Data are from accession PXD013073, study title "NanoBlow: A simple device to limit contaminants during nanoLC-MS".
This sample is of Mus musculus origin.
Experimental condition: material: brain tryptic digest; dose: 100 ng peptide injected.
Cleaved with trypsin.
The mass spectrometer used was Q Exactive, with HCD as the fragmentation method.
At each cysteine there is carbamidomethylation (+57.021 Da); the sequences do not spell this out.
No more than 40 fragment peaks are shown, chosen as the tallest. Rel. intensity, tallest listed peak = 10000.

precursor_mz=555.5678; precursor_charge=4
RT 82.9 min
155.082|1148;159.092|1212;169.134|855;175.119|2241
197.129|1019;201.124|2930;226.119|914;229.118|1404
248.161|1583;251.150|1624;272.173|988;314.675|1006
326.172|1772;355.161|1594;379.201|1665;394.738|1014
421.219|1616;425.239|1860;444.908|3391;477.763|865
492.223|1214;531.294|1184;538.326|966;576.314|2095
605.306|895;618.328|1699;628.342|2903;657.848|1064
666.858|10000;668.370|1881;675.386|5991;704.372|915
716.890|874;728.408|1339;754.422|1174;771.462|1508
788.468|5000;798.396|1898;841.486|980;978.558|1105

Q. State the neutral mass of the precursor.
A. 2218.242 Da, obtained as 4 × (m/z − 1.00728).

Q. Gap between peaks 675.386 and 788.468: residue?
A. The gap equals 113.082 and corresponds to leucine or isoleucine (L/I), which has a residue mass of 113.084.

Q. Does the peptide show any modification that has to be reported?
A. No, none.

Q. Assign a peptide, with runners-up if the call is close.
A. IHPVEVLVPGAEHIVHLMTK (0.99)

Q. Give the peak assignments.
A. 248.161: y2, 379.201: y3, 728.408: y6, 841.486: y7, 978.558: y8, 618.328: y11++, 666.858: y12++, 444.908: y12+++, 251.150: b2, 576.314: b5, 675.386: b6, 788.468: b7, 394.738: b7++, 657.848: y12-H2O++, 155.082: int. PG, 169.134: int. PV-CO, 197.129: int. PV, 201.124: int. VE-CO, 226.119: int. PGA, 229.118: int. VE, 326.172: int. PVE, 355.161: int. PGAE, 425.239: int. PVEV, 492.223: int. PGAEH, 538.326: int. PVEVL, 605.306: int. PGAEHI

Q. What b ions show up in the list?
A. b2, b5, b6 and b7.